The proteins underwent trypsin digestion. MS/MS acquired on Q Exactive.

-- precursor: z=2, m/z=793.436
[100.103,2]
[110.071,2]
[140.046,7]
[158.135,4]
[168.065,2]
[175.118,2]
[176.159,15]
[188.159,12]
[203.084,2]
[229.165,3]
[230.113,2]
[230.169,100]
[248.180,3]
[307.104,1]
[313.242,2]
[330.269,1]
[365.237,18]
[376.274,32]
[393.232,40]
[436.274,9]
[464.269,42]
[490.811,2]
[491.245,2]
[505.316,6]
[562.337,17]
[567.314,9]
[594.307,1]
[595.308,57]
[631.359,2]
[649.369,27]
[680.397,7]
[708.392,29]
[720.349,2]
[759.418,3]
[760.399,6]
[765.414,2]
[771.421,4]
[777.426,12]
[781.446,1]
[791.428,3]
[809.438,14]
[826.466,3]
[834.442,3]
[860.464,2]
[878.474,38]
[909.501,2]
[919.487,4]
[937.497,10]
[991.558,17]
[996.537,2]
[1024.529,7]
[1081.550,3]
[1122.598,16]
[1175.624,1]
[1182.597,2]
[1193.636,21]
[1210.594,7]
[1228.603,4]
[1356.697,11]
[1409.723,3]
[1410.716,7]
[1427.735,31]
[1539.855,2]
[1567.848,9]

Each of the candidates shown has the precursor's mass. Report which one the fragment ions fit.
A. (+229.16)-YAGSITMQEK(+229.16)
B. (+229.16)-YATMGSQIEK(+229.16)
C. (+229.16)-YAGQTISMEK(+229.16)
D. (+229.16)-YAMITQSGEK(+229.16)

Result: D, (+229.16)-YAMITQSGEK(+229.16).

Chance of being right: 99%
Peaks accounted for:
y1+ 376.274
y2+ 505.316
y3+ 562.337
y4+ 649.369
y5+ 777.426
y6+ 878.474
y7+ 991.558
y8+ 1122.598
y9+ 1193.636
b1+ 393.232
b2+ 464.269
b3+ 595.308
b4+ 708.392
b5+ 809.438
b6+ 937.497
b7+ 1024.529
b8+ 1081.550
b9+ 1210.594
y4-H2O+ 631.359
y5-H2O+ 759.418
y5-NH3+ 760.399
y6-H2O+ 860.464
y9-H2O+ 1175.624
b5-H2O+ 791.428
b6-H2O+ 919.487
a1+ 365.237
a2+ 436.274
a3+ 567.314
a4+ 680.397
a5+ 781.446
a6+ 909.501
a7+ 996.537
a9+ 1182.597
int(AM) 203.084
int(TQ) 230.113
intact tag 230.169